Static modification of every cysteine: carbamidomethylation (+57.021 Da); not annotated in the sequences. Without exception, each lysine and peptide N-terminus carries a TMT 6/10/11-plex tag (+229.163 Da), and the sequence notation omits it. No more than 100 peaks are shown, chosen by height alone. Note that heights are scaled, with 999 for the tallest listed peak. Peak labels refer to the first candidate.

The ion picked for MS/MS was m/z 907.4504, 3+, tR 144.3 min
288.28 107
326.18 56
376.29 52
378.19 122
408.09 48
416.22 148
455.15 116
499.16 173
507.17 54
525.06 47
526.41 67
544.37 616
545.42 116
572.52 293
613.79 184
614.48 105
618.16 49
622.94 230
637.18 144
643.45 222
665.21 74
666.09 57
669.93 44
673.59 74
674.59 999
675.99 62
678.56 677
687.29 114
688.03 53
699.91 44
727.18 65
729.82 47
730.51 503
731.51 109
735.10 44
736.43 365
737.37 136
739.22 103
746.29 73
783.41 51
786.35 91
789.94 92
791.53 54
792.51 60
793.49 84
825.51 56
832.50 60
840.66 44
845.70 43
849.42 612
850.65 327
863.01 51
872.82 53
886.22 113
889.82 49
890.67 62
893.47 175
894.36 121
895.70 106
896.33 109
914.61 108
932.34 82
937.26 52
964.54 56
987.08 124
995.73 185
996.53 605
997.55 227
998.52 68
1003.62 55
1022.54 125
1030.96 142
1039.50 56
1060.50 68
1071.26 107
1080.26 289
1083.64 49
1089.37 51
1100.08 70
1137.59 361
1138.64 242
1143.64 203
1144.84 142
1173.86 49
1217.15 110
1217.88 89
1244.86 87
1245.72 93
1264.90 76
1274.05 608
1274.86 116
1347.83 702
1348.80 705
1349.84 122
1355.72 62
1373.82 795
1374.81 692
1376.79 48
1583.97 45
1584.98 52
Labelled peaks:
288.28,y2 +LR
416.22,y3 +Q
544.37,y4 +Q
643.45,y5 +V
730.51,y6 +S
893.47,y7 +Y
1022.54,y8 +E
1137.59,y9 +D
1347.83,y11 +PI
674.59,y11++
739.22,y12++ +E
863.01,y14++ +M[+15.9949]T
736.43,b4
849.42,b5 +L
996.53,b6 +F
1143.64,b7 +M[+15.9949]
572.52,b7++
622.94,b8++ +T
1373.82,b9 +E
1583.97,b11 +PI
792.51,b11++
914.61,b13++ +DE
1039.50,b15++ +YS
1217.15,b18++ +VQQ
1274.05,b19++ +L
526.41,y4-H2O
1355.72,b9-H2O
783.41,b11-H2O++
987.08,b14-H2O++
1080.26,b16-H2O++
545.42,y4 isotope
731.51,y6 isotope
737.37,b4 isotope
894.36,y7 isotope
997.55,b6 isotope
1138.64,y9 isotope
1144.84,b7 isotope
1348.80,y11 isotope
1374.81,b9 isotope
1584.98,b11 isotope
Best candidate: DYEVLFM[+15.9949]TEPIDEYSVQQLR
Estimated confidence: 0.99
Chemical formula: C119[13C]4H187N26[15N]O40S | Mass error: +1.5 ppm | Bond coverage: 15 of 19 | Residues whose order the peaks leave open: D1-V4, P10-I11

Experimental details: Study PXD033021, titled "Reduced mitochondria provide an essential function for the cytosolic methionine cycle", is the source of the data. The sample originates from Paratrimastix pyriformis. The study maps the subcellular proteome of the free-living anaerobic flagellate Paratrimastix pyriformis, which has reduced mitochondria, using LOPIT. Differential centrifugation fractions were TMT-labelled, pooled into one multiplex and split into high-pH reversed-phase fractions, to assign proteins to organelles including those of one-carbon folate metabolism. Recorded for this sample: material: cells; tmt channels: differential centrifugation subcellular fractions (LOPIT). Enzyme: trypsin. Mass spectrometer Orbitrap Fusion, fragmentation CID. Expect fragment mass errors of up to 0.5 m/z.